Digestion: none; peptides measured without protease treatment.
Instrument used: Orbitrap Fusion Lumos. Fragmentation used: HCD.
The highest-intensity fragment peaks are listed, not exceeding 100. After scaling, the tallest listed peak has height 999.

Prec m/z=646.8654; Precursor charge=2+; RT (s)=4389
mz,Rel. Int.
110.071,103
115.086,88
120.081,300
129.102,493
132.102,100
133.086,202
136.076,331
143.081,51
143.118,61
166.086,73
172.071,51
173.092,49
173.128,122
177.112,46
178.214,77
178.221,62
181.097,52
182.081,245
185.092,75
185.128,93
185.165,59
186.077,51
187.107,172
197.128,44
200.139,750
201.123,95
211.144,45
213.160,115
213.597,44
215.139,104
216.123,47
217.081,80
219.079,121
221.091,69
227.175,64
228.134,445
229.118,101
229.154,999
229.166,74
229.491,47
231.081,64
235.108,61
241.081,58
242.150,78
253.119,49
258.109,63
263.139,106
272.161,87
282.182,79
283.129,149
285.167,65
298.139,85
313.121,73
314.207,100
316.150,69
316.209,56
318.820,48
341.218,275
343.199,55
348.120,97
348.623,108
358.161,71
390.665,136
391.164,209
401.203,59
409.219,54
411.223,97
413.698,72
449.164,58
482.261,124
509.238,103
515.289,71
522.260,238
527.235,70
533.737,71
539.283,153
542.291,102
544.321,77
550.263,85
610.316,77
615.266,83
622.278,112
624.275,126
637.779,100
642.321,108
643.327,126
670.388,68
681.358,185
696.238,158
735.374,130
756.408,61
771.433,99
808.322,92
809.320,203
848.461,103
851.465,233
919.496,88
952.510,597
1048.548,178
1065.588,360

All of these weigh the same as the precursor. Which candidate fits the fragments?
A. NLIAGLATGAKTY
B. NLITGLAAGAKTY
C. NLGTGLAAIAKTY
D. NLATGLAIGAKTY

Candidate B. Counting the matched b and y ions gives 9 for A, 12 for B, 6 for C and 7 for D.

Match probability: 0.99
Assigned peaks: 136.076 (imm(Y)), 182.081 (y1), 200.139 (a2), 228.134 (b2), 242.150 (internal-GLA), 272.161 (internal-ITG), 283.129 (y2), 341.218 (b3), 343.199 (internal-TGLA), 411.223 (y3), 482.261 (y4), 522.260 (y5-NH3), 539.283 (y5), 610.316 (y6), 681.358 (y7), 851.465 (y9), 952.510 (y10), 1065.588 (y11)